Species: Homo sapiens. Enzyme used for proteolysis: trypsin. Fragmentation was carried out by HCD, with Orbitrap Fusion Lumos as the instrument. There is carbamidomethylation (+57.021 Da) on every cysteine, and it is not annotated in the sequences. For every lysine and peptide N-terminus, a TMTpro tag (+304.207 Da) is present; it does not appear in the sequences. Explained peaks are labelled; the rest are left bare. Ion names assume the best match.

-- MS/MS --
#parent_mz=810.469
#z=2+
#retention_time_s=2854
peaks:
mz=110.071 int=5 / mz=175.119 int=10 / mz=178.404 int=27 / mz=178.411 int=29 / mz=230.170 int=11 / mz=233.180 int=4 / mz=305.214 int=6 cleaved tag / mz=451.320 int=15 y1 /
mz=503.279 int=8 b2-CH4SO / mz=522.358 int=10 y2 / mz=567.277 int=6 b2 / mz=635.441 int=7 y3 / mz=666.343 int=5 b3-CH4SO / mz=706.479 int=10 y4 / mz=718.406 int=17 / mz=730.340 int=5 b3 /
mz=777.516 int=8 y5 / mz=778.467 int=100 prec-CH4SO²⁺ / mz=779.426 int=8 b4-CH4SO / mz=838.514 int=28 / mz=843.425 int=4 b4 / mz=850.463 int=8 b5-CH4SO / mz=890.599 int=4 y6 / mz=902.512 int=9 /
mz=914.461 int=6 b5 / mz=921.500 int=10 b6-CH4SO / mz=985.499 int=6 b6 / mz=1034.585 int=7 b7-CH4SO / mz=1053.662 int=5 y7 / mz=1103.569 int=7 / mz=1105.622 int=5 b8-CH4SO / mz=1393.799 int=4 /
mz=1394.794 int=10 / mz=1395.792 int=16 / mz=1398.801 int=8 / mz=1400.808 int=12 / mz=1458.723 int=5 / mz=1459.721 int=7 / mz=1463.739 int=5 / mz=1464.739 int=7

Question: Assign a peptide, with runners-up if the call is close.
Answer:
1. M[Oxidation]DYLAALAK	99%

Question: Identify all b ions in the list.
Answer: b2, b3, b4, b5 and b6.

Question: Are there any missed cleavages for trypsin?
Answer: It has none.

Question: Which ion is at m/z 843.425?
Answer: At m/z 843.425 the ion is b4, which denotes the first 4 residues (MDYL), charge 1+.

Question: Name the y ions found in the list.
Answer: y1, y2, y3, y4, y5, y6 and y7.